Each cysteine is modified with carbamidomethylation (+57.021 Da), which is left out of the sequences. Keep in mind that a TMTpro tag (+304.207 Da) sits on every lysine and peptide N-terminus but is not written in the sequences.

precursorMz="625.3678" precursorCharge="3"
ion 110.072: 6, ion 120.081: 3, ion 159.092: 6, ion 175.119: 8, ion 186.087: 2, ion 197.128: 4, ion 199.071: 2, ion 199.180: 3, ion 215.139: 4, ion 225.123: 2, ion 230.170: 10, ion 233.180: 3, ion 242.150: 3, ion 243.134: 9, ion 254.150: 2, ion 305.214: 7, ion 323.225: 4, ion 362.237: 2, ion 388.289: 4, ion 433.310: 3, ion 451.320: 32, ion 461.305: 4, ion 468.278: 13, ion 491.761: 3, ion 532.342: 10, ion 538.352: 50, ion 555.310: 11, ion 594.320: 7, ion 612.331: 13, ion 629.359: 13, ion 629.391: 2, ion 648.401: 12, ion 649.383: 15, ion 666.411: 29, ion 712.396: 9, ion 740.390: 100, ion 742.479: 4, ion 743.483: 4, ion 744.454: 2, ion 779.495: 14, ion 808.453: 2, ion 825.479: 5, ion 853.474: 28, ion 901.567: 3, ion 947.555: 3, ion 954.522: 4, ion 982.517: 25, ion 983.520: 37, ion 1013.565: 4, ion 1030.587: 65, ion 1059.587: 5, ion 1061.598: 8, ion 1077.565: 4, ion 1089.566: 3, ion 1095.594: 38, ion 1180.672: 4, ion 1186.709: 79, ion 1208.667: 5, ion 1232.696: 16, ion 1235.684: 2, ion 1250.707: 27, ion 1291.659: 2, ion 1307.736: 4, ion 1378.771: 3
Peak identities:
m/z 186.087: int(GQ)
m/z 215.139: int(IE-CO)
m/z 225.123: int(IE-H2O)
m/z 242.150: int(QI)
m/z 243.134: int(IE)
m/z 305.214: tag ion
m/z 433.310: y1-H2O+
m/z 451.320: y1+
m/z 468.278: b1+
m/z 538.352: y2+
m/z 555.310: b2+
m/z 594.320: b3-H2O+
m/z 612.331: b3+
m/z 648.401: y3-H2O+
m/z 649.383: y3-NH3+
m/z 666.411: y3+
m/z 712.396: a4+
m/z 740.390: b4+
m/z 779.495: y4+
m/z 825.479: a5+
m/z 853.474: b5+
m/z 954.522: a6+
m/z 982.517: b6+
m/z 1095.594: b7+
Best match: YSGQIEIIQSK (prob. 0.99)
Modified residues: only the fixed ones
Calculated mass: 1873.0806 Da
Mass error: +0.5 ppm
Backbone bonds with an ion: 10 of 10
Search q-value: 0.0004
Measured neutral mass: 1873.082 Da

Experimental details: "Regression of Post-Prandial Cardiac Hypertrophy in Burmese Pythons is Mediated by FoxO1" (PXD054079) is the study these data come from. Taxonomy: Python bivittatus. Sample details: material: heart ventricle tissue; mixed: pooled feeding timepoints (TMT multiplex). Peptides were produced with trypsin as the protease. Instrument | Q Exactive HF-X. The peak lists were processed by MaxQuant, which moves fragments of known charge to their 1+ m/z.